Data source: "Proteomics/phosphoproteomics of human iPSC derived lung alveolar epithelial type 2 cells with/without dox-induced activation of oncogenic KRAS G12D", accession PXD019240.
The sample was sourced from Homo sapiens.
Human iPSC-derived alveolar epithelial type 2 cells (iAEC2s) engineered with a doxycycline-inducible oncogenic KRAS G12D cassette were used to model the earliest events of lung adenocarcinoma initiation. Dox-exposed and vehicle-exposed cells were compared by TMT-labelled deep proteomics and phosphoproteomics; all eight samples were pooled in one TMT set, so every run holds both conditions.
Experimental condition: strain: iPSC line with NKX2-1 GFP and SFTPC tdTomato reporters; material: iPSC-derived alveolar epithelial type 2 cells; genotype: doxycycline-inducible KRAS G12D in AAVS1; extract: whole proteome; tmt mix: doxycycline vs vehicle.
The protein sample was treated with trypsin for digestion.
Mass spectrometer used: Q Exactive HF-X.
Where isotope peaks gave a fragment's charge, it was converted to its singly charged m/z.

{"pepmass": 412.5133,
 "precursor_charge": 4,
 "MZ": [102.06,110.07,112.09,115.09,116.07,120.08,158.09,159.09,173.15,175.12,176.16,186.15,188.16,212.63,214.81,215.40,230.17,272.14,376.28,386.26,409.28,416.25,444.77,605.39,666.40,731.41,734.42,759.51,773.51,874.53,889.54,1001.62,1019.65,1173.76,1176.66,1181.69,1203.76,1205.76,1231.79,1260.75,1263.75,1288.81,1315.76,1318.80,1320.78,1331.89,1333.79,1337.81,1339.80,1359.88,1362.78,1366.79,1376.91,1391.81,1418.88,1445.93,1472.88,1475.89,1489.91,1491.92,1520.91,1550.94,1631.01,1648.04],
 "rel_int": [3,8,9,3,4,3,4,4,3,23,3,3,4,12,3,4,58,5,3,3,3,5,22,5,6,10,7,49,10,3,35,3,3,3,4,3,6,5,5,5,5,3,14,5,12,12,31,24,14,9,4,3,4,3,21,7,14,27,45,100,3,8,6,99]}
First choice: (+229.16)-WK(+229.16)DLK(+229.16)NR (confident)
Chemical formula: C67[13C]12H130N17[15N]3O17 | Explained intensity: 24% | Neutral mass: 1646.024 Da | Order taken from the database: K5-N6
Peak assignments: whole tag = 230.17, y4 = 759.51, y1 = 175.12, b3(2+) = 444.77, b2 = 773.51, Imm-R-NH3 = 112.09, b1 = 416.25, y6 = 1231.79, y2-NH3 = 272.14, y1-NH3 = 158.09, Imm-W = 159.09, b4 = 1001.62, y5 = 874.53